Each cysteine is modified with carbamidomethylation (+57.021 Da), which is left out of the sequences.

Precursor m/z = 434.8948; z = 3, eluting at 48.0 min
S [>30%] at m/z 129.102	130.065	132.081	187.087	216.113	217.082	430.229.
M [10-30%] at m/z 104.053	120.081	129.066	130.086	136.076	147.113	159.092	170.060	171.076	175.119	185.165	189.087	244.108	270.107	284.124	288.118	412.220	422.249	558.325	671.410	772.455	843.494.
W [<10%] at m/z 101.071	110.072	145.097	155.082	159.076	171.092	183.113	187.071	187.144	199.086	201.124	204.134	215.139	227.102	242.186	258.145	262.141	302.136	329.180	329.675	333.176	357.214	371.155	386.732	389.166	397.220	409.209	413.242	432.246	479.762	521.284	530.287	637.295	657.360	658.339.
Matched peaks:
129.102,y1-H2O
130.086,y1-NH3
147.113,y1
159.092,immonium W
216.113,a2
244.108,b2
258.145,y2-H2O
270.107,int(TDA-H2O)
284.124,int(PGE)
288.118,int(TDA)
333.176,y3
386.732,y7^2
389.166,int(TDAT)
412.220,y4-H2O
413.242,y8-H2O^2
422.249,y8^2
430.229,y4
479.762,y9^2
521.284,y10-H2O^2
530.287,y10^2
558.325,y5
671.410,y6
772.455,y7
843.494,y8
Interpretation: GWTDATLKPGEK
Certainty: 0.99
Close rivals: none
PTMs: none
Elemental formula: C58H91N15O19
Theoretical neutral mass: 1301.6616 Da
Precursor mass error: +0.8 ppm
Intensity explained: 49%
Backbone bonds with an ion: 9 of 11
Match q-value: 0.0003
Measured neutral mass: 1301.663 Da
Order not shown by the fragments: G1-W2, G10-E11

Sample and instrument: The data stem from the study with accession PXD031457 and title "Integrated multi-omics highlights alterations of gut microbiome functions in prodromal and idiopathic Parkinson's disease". Fecal proteins reduced (DTT), alkylated (iodoacetamide), SP3 bead clean-up, trypsin digestion, two peptide elution fractions; nanoLC on Acclaim PepMap C18 coupled via TriVersa NanoMate to Q Exactive HF, full MS 350-1550 m/z at 120,000 resolution, label-free. Experimental condition: organism: human gut metagenome; material: feces. Cleaved with trypsin. Which instrument? Q Exactive HF.